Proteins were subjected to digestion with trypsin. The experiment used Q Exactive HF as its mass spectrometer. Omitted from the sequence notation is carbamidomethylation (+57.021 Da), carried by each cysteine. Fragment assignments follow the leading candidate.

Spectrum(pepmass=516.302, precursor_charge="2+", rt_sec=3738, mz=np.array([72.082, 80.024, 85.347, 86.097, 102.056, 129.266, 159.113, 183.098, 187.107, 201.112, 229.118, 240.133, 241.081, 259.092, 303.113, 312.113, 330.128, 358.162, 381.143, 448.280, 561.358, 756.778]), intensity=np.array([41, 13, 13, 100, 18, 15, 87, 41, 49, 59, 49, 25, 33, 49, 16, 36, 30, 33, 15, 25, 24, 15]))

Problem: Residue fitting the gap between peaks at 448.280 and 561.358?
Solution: A residue mass of 113.084, that of leucine or isoleucine (L/I), matches the observed gap of 113.078.

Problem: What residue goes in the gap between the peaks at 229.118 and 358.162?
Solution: The spacing of 129.044 matches glutamate (E), whose residue mass is 129.043.

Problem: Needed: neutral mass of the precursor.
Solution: The m/z less the proton mass (1.00728), all multiplied by 2, is 1030.589 Da.

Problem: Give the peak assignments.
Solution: 86.097 = L/I immonium, 102.056 = E immonium, 229.118 = b2, 358.162 = b3, 448.280 = y4, 561.358 = y5

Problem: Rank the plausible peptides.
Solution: LDEILTSLK
How sure: confident, 99%

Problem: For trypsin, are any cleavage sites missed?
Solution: Count: 0.

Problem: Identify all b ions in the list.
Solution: b2 and b3.

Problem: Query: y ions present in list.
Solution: y4 and y5.

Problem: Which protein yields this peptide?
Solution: DegV domain-containing protein SP_1557 (SP_1557, Q97PP6), residues 69 to 77.